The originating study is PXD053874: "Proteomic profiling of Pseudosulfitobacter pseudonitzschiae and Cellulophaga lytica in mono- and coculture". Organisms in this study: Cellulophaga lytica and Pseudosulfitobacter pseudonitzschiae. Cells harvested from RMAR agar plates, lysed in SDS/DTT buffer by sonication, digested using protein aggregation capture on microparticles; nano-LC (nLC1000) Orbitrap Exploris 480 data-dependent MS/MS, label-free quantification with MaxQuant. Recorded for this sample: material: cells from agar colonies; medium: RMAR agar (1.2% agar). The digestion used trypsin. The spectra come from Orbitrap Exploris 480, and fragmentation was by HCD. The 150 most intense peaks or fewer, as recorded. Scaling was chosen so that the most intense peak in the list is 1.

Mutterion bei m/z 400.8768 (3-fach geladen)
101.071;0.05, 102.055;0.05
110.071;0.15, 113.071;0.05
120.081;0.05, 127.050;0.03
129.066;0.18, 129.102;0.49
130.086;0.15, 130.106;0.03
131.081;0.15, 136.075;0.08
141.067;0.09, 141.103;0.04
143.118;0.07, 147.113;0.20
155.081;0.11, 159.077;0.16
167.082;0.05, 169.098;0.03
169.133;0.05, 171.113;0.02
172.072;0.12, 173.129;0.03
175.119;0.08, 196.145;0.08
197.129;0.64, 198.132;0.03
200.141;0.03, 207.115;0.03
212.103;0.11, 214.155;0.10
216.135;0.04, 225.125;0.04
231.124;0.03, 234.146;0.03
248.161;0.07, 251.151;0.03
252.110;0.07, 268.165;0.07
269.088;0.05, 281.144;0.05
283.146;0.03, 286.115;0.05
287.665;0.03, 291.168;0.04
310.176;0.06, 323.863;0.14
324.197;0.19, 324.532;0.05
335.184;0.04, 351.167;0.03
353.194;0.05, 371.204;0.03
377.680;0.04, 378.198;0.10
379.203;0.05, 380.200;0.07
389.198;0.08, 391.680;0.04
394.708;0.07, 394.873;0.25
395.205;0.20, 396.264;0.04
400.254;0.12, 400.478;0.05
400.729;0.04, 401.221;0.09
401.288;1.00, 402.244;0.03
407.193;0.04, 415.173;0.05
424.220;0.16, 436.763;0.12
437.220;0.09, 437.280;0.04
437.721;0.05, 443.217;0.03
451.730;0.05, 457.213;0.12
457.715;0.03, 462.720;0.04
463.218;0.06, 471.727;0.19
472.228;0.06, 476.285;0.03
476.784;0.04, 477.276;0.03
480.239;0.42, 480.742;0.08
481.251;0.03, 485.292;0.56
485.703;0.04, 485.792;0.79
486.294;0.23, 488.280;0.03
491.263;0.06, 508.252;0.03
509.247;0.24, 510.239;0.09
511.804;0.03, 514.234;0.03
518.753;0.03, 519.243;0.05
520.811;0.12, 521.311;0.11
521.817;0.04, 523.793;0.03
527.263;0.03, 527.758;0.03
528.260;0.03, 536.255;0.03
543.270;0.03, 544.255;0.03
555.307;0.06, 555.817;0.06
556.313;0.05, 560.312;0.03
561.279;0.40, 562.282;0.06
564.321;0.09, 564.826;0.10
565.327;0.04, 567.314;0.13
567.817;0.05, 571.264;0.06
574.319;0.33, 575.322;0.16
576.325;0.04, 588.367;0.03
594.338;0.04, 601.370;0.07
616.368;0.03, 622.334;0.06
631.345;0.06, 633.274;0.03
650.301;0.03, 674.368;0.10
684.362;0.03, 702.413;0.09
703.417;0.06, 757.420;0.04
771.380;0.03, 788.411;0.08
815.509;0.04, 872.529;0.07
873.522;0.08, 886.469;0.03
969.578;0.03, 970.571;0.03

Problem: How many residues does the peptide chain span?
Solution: Number of residues: 10.

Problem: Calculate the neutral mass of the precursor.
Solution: 1199.609 Da, i.e. (m/z − 1.00728) × 3.

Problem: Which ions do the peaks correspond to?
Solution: y1-H2O 129.10, y8++ 480.24, y4 561.28, prec-H2O+++ 394.87, b5-H2O 509.25, y1 147.11, prec-H2O+++ M+1 395.21, y8-NH3++ 471.73, y3 424.22, immonium H 110.07, y1-NH3 130.09, a2 214.16, y5 674.37, b5-NH3 510.24, b8-H2O++ 437.22, immonium Y 136.08, y8++ M+1 480.74, b7++ 389.20, y6 788.41, y6++ 394.71, b7-H2O++ 380.20, y8-NH3++ M+1 472.23, b6-H2O 622.33, y4 M+1 562.28, y2 310.18, b8-H2O++ M+1 437.72, a1 101.07, internal GNN 286.12, y7++ 451.73, internal HNY 415.17, b9-NH3++ 519.24, y4++ 281.14, b2-NH3 225.13, y3-NH3 407.19, b9++ 527.76, y6-NH3 771.38, y1-H2O M+1 130.11, b5 527.26, y4-H2O 543.27, y4-NH3 544.26, y7-NH3++ 443.22, b9-H2O++ 518.75, internal IHNY 528.26

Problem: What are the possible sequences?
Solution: QIGNNIHNYK (prob. 99%)
Probable second peptide in the scan: ASAPGLKPVSGSK (3+, m/z 400.23): b2 159.08, y2 234.15, y3 291.17, y4 378.20, y6 574.32, y7 702.41, y10 969.58